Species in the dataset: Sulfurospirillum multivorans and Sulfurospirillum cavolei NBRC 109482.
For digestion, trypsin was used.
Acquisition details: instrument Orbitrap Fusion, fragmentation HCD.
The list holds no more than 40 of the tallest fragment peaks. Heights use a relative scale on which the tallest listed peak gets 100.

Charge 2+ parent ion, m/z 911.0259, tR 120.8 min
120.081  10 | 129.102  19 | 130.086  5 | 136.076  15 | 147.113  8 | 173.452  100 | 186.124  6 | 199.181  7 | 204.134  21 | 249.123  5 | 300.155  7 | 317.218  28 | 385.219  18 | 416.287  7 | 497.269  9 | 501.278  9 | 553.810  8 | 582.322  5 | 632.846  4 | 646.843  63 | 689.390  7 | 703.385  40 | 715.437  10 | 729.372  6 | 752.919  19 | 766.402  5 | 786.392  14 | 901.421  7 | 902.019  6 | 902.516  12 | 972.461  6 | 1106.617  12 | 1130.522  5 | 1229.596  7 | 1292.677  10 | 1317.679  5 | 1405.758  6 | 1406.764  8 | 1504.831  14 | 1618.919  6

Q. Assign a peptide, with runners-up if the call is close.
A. RLDHLMNLIGELVLGK
ID confidence: 99%

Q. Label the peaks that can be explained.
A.
129.102	y1-H2O+
130.086	y1-NH3+
147.113	y1+
186.124	y2-H2O+
204.134	y2+
300.155	int IGE
317.218	y3+
385.219	b3+
416.287	y4+
497.269	b8++
553.810	b9++
582.322	b10++
646.843	b11++
703.385	b12++
715.437	y7+
752.919	b13++
766.402	b6+
902.019	p-H2O++
902.516	p-NH3++
1106.617	b9+
1292.677	b11+
1405.758	b12+
1406.764	b12+ iso1
1504.831	b13+

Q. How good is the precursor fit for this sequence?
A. The expected m/z is 911.0244, making the error +1.7 ppm.